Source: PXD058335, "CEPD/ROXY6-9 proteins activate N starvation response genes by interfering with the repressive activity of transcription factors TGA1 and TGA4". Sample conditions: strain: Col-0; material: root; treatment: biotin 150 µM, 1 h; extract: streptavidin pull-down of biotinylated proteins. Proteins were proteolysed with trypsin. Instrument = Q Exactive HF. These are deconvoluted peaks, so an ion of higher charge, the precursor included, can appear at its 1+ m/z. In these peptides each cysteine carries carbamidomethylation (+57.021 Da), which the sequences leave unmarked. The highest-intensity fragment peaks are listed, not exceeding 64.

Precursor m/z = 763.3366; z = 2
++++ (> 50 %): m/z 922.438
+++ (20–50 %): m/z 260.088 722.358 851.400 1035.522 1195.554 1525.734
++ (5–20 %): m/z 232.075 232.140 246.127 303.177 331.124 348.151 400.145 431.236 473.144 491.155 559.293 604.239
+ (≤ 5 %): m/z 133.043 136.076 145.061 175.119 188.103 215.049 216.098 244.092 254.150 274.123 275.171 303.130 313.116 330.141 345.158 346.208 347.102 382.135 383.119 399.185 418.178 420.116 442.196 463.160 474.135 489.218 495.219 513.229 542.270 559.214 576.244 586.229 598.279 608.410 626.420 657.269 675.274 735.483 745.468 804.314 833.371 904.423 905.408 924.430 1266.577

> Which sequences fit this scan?
SGDACIAEYQQAGR - 99%

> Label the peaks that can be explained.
{"922.438": "y8", "1035.522": "y9", "851.400": "y7", "260.088": "b3", "722.358": "y6", "1195.554": "y10", "491.155": "b5", "331.124": "b4", "559.293": "y5", "431.236": "y4", "303.177": "y3", "232.075": "internal AC", "232.140": "y2", "604.239": "b6", "246.127": "internal CI-CO", "473.144": "b5-H2O", "345.158": "internal ACI", "145.061": "b2", "576.244": "a6", "274.123": "internal CI", "133.043": "imm. C(cam)", "303.130": "a4", "347.102": "internal DAC", "175.119": "y1", "586.229": "b6-H2O", "313.116": "b4-H2O", "905.408": "y8-NH3", "804.314": "b8", "675.274": "b7", "463.160": "a5", "244.092": "internal GDA", "136.076": "imm. Y", "657.269": "b7-H2O", "598.279": "y10^2+", "904.423": "y8-H2O", "542.270": "y5-NH3"}

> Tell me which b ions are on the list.
b2, b3, b4, b5, b6, b7 and b8.